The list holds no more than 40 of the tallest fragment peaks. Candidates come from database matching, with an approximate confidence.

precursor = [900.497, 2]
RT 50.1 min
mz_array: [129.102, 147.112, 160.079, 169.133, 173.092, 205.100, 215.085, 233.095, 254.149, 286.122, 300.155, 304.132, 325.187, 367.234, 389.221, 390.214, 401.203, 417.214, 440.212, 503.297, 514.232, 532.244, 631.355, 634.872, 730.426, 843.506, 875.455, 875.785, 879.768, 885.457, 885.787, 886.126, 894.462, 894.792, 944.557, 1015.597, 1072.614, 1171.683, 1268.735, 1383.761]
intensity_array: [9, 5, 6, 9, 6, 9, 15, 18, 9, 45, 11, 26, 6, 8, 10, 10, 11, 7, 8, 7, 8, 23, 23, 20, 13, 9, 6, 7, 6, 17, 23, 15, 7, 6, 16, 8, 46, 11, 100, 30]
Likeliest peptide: MTALDPVGATLVGALGWK - 90%
Mods: none | Theoretical neutral mass: 1798.9651 Da | Protein: Orotate phosphoribosyltransferase (pyrE, B2UPP1) | Position in protein: 38-55 | Organism: Akkermansia muciniphila | Order not shown by the fragments: M1-T2, G13-A14, G16-W17
Ions assigned:
ion	m/z
y1-H2O	129.102
y1	147.112
internal-TA	173.092
a2	205.100
b2-H2O	215.085
b2	233.095
internal-PVG	254.149
b3-H2O	286.122
internal-ALD	300.155
b3	304.132
internal-PVGA	325.187
a4	389.221
y3	390.214
internal-TALD	401.203
b4	417.214
y4	503.297
b5-H2O	514.232
b5	532.244
y6	631.355
y13++	634.872
y7	730.426
y8	843.506
y9	944.557
y10	1015.597
y11	1072.614
y12	1171.683
y13	1268.735
y14	1383.761

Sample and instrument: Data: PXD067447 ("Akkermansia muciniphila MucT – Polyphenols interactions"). Sample species: Akkermansia muciniphila ATCC BAA-835. Sample conditions: strain: MucT (ATCC BAA-835); material: cells; medium: basal medium; treatment: vehicle control; time: 12 h. The enzyme used for digestion was trypsin. Note that the data were acquired on Orbitrap Exploris 480 with HCD fragmentation.